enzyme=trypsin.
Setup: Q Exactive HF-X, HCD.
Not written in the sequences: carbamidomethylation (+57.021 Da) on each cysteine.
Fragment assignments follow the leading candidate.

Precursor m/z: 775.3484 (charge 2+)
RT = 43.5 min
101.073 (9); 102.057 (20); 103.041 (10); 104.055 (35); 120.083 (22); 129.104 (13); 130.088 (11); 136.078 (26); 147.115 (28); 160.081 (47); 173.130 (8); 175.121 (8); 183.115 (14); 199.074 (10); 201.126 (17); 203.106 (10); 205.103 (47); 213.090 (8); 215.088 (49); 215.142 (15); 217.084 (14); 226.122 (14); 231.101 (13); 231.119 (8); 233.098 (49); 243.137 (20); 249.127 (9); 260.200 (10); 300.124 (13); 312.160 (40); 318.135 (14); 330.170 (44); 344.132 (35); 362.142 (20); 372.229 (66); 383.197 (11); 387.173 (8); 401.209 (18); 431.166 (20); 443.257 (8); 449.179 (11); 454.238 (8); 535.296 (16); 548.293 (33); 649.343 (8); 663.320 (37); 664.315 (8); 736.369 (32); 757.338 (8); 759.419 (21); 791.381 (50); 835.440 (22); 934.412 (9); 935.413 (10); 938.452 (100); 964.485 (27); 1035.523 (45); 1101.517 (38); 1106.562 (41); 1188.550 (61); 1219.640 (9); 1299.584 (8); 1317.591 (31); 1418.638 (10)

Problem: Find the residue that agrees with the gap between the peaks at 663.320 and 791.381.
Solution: The distance between the peaks is 128.061, which fits the residue mass of glutamine (Q), 128.059.

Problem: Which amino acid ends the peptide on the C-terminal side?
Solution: Lysine, written K.

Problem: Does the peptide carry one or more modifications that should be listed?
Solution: None to report.

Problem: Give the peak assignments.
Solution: y7 = 938.452, y9 = 1188.550, y6 = 791.381, b2-H2O = 215.088, b2 = 233.098, a2 = 205.103, y8 = 1101.517, y5 = 663.320, b3-H2O = 344.132, imm(M) = 104.055, y4 = 548.293, y10 = 1317.591, y1 = 147.115, imm(Y) = 136.078, imm(F) = 120.083, b4-H2O = 431.166, b3 = 362.142, imm(E) = 102.057, int(ES) = 217.084, int(TES) = 318.135, int(TE) = 231.101, int(TES-H2O) = 300.124, y1-H2O = 129.104, b4 = 449.179, y1-NH3 = 130.088, y2 = 260.200, int(ES-H2O) = 199.074, y11 = 1418.638, int(TE-CO) = 203.106, imm(Q) = 101.073, y10-H2O = 1299.584, int(TE-H2O) = 213.090

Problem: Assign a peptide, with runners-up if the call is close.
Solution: MTESYFQDCQLK
Confidence: very strong
Likely interfering peptide: LSELAAEVSNYPQK (2+, m/z 774.91): b2 = 201.126, b3 = 330.170, y3 = 372.229, b4 = 443.257, y4 = 535.296, y5 = 649.343, y6 = 736.369, y7 = 835.440, y8 = 964.485, y9 = 1035.523, y10 = 1106.562, y11 = 1219.640